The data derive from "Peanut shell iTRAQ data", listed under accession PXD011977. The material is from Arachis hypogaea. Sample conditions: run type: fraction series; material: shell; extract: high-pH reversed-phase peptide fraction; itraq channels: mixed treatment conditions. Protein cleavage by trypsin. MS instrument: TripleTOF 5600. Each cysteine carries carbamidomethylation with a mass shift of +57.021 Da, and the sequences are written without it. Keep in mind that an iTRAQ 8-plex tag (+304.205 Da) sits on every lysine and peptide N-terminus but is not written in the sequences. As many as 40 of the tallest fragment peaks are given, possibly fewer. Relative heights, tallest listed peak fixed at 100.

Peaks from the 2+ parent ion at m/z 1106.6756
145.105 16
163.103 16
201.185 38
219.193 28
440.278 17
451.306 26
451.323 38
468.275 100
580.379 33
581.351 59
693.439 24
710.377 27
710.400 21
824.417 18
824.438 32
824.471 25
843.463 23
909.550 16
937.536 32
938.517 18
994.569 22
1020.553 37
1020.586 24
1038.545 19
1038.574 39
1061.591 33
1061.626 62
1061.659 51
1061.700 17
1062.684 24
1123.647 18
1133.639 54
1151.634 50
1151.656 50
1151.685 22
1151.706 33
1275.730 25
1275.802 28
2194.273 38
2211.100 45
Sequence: YIENITIPSALIEK (prob. 99%)
Modifications: only the fixed ones; Error: +17.6 ppm; Matched intensity: 45%; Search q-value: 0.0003; Precursor neutral mass: 2211.337 Da; Order not shown by the fragments: P8-L11, I12-E13
Annotated peaks:
145.105 16 ?
163.103 16 ?
201.185 38 ?
219.193 28 ?
440.278 17 a1
451.306 26 ?
451.323 38 y1
468.275 100 b1
580.379 33 ?
581.351 59 b2
693.439 24 y3
710.377 27 ?
710.400 21 b3
824.417 18 ?
824.438 32 b4
824.471 25 ?
843.463 23 ?
909.550 16 ?
937.536 32 b5
938.517 18 ?
994.569 22 ?
1020.553 37 b6-H2O
1020.586 24 ?
1038.545 19 ?
1038.574 39 b6
1061.591 33 ?
1061.626 62 ?
1061.659 51 y7
1061.700 17 ?
1062.684 24 ?
1123.647 18 ?
1133.639 54 b7-H2O
1151.634 50 ?
1151.656 50 b7
1151.685 22 ?
1151.706 33 ?
1275.730 25 ?
1275.802 28 y9
2194.273 38 ?
2211.100 45 ?